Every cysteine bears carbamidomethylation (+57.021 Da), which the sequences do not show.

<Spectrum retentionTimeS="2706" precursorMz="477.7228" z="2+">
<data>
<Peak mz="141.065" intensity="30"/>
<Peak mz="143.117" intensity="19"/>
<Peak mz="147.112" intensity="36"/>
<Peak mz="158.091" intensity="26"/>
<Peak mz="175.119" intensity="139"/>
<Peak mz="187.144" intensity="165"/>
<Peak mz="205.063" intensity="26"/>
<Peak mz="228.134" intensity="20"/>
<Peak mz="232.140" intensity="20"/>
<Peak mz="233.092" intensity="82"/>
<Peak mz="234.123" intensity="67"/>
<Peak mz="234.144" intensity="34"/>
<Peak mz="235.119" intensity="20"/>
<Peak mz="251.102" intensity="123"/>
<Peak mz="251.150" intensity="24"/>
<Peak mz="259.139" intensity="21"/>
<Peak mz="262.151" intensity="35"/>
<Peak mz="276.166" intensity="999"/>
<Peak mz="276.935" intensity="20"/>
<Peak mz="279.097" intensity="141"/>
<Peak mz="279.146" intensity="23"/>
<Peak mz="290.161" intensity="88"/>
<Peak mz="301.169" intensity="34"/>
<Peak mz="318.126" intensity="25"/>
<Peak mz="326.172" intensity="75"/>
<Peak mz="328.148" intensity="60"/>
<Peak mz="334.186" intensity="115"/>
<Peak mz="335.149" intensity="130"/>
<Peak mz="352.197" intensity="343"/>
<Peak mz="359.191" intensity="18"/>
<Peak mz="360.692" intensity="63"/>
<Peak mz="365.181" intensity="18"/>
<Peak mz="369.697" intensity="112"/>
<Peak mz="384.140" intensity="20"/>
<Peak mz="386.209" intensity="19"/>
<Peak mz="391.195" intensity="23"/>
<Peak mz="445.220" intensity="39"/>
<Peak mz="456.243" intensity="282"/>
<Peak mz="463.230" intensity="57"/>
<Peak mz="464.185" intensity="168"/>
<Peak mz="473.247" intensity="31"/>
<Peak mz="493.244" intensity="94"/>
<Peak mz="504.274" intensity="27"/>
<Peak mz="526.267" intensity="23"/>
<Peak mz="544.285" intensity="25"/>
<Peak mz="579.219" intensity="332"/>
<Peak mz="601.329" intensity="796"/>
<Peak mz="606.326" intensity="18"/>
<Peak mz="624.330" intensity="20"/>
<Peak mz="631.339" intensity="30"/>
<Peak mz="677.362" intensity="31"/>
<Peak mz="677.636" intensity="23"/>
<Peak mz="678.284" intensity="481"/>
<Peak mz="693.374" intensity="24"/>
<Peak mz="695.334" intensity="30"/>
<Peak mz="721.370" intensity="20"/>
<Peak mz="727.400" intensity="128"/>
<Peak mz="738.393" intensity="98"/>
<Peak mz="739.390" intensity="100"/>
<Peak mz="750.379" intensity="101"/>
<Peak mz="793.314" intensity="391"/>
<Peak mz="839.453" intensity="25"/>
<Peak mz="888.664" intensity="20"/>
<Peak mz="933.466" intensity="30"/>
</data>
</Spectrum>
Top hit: GM(ox)GSLGAMSK
Assignment confidence: fairly confident
Mods: oxidation on M2
Molecular formula: C37H67N11O14S2
Calculated mass: 953.4310 Da
Precursor error: +0.0 ppm
Intensity explained: 5%
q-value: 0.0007
Observed mass: 953.431 Da
Stretches of unproven order: G1-M2, G3-S4, G6-A7
Fragment annotation:
y1	147.11
y2	234.14
y3	365.18
y5	493.24
y6	606.33
y8	750.38
b2	205.06
b2-CH4SO	141.07

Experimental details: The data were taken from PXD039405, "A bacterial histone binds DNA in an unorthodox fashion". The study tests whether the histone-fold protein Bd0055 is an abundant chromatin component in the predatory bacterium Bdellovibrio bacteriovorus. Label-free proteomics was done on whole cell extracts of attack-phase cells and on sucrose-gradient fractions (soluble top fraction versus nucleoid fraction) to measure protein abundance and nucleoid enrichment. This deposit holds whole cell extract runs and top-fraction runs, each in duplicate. The sample: organism: Bdellovibrio bacteriovorus; material: cells; extract: whole cell extract; method: Q Exactive, HCD, 120 min gradient. enzyme=trypsin. Fragmentation was carried out by HCD.